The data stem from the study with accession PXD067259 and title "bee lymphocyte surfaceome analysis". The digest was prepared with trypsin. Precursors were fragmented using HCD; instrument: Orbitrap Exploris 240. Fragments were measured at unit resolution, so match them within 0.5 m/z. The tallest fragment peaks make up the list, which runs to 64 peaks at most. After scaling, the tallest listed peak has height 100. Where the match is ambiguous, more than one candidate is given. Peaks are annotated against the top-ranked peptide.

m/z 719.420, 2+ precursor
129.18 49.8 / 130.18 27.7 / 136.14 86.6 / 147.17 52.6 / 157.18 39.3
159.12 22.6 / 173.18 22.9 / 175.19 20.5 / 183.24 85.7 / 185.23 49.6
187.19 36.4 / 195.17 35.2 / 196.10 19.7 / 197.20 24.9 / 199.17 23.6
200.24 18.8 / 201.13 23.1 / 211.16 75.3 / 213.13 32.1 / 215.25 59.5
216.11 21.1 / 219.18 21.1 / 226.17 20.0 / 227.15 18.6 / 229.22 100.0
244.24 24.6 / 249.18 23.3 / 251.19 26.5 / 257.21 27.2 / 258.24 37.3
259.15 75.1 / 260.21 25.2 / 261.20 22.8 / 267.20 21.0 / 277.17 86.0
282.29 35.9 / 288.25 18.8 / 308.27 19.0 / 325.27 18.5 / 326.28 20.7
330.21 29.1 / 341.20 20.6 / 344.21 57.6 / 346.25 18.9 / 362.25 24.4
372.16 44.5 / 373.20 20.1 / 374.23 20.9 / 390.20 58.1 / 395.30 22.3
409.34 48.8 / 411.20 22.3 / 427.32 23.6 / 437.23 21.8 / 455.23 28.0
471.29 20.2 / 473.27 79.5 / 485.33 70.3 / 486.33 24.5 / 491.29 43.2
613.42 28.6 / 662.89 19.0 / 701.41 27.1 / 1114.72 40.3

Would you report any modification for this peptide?
No reportable modification.

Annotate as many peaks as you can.
- y1-H2O, 129.18
- y1, 147.17
- a2, 183.24
- b2, 211.16
- y2-H2O, 257.21
- b4, 395.30
- y4, 485.33
- y4+i, 486.33
- y5, 613.42
- y12^2, 662.89
- y10, 1114.72

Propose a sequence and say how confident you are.
IPLAESVDKPIQK (high, 99%)

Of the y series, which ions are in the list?
y1, y4, y5, y10 and y12.

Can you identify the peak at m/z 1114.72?
The annotation at m/z 1114.72 is y10, which stands for the last 10 residues (AESVDKPIQK), charge 1+.

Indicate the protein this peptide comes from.
Enhancer of mRNA-decapping protein 3 (409092, A0A7M7IMY4), residues 133 to 145.

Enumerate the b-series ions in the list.
b2 and b4.